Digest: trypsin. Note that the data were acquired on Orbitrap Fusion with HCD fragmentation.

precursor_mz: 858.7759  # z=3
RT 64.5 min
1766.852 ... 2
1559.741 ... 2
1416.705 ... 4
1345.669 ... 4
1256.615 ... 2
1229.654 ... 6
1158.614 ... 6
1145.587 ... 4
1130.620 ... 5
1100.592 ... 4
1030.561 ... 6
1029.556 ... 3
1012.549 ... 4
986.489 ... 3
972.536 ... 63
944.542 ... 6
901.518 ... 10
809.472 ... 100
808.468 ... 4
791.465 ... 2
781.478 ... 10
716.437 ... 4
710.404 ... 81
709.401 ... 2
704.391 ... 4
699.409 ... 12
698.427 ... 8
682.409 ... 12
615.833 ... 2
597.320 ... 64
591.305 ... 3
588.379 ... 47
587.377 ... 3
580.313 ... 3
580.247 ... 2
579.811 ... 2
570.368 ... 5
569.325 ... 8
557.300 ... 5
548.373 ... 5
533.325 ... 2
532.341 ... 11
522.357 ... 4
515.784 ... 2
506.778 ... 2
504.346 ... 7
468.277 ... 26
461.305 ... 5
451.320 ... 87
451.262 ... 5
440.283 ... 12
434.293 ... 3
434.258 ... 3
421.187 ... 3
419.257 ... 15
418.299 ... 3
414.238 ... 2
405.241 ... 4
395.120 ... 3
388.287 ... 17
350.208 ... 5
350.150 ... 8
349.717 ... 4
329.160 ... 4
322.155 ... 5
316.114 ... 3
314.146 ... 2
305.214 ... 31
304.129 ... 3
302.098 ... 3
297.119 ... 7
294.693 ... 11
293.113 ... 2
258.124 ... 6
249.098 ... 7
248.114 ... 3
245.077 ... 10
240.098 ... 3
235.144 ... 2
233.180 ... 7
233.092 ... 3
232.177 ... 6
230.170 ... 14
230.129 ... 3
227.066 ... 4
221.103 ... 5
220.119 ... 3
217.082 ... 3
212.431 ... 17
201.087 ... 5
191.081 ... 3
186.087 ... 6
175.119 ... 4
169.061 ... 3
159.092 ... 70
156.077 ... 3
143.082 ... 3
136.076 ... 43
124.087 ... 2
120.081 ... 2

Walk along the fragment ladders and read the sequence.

For precursor m/z 858.7759 and charge 3+: neutral mass 2573.306 Da.

y series (read from the C-terminus; start 19.018, water plus a proton):
y1 451.320: +432.302 = K(+304.21)
y2 588.379: +137.059 = H
y3 716.437: +128.058 = Q
y5 901.518: +185.081 = a mass that would fit A + N, or G + Q
y6 1030.561: +129.043 = E
y7 1145.587: +115.026 = D
y9 1345.669: +200.082 = a mass that would fit A + E
y10 1416.705: +71.036 = A
How far from the last y ion to MH+? 1157.61 = a gap (residues unknown)

b series | from N-terminus | start H+ (1.007):
b1 468.277: +467.270 = Y with the terminal +304.21
b2 597.320: +129.043 = E
b3 710.404: +113.084 = L/I
b4 809.472: +99.068 = V
b5 972.536: +163.064 = Y
b6 1158.614: +186.078 = W
b7 1229.654: +71.040 = A

The steps fix (tmtpro)-YELVYWA[gap 200.082]DE[gap 185.081]QHK(tmtpro), where a mass stands for residues that they leave open. Read L as L or I.

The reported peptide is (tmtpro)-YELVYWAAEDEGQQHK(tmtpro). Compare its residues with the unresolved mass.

200.082: AE, 200.080 by calculation
185.081: GQ, 185.080 by calculation
Whole peptide: calculated 2573.305 Da, measured 2573.306.

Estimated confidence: 99%
Annotated peaks: y1 (451.320); y2 (588.379); y2^2 (294.693); y3 (716.437); y5 (901.518); y5^2 (451.262); y6 (1030.561); y6^2 (515.784); y7 (1145.587); y9 (1345.669); y10 (1416.705); b1 (468.277); b2 (597.320); b3 (710.404); b4 (809.472); b5 (972.536); b6 (1158.614); b7 (1229.654); y1-NH3 (434.293); y2-H2O (570.368); y3-H2O (698.427); y3-NH3 (699.409); y3-NH3^2 (350.208); y4-NH3^2 (414.238); y6-H2O (1012.549); y6-H2O^2 (506.778); y8-H2O (1256.615); b4-H2O (791.465); a1 (440.283); a2 (569.325); a3 (682.409); a4 (781.478); a5 (944.542); a6 (1130.620); AA internal (143.082); GQ internal (186.087); AE internal (201.087); ED-CO internal (217.082); ED-H2O internal (227.066); WA-CO internal (230.129); ED internal (245.077); WA internal (258.124); DEG internal (302.098); GQQ internal (314.146); AED internal (316.114); YW-CO internal (322.155); WAA internal (329.160); YW internal (350.150); YWA internal (421.187); imm. Y (136.076); imm. W (159.092); tag ion (305.214)